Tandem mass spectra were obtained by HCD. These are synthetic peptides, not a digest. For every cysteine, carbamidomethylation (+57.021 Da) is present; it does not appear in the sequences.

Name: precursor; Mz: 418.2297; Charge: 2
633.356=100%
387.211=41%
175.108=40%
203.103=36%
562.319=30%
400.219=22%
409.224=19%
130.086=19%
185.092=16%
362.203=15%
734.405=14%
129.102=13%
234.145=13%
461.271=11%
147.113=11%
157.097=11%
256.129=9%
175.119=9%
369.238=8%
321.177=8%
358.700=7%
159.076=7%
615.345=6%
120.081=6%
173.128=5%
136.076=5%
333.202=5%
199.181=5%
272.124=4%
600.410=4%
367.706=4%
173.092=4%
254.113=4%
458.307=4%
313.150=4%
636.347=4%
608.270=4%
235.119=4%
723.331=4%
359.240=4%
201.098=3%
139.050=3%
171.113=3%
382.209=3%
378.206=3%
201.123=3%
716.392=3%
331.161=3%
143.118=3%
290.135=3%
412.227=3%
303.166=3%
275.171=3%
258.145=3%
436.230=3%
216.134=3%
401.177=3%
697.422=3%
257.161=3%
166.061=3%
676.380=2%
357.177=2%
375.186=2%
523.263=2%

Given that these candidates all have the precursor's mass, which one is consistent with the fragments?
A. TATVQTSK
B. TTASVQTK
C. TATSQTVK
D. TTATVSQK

D, which is TTATVSQK.

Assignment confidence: 99%
Matched peaks: 129.102 (y1-H2O) | 130.086 (y1-NH3) | 147.113 (y1) | 173.092 (TA internal) | 173.128 (TV-CO internal) | 175.108 (a2) | 185.092 (b2-H2O) | 201.123 (TV internal) | 203.103 (b2) | 256.129 (b3-H2O) | 257.161 (y2-H2O) | 258.145 (y2-NH3) | 275.171 (y2) | 357.177 (b4-H2O) | 358.700 (y7-H2O++) | 362.203 (y3) | 367.706 (y7++) | 375.186 (b4) | 409.224 (parent-H2O++) | 461.271 (y4) | 562.319 (y5) | 615.345 (y6-H2O) | 633.356 (y6) | 716.392 (y7-H2O) | 734.405 (y7)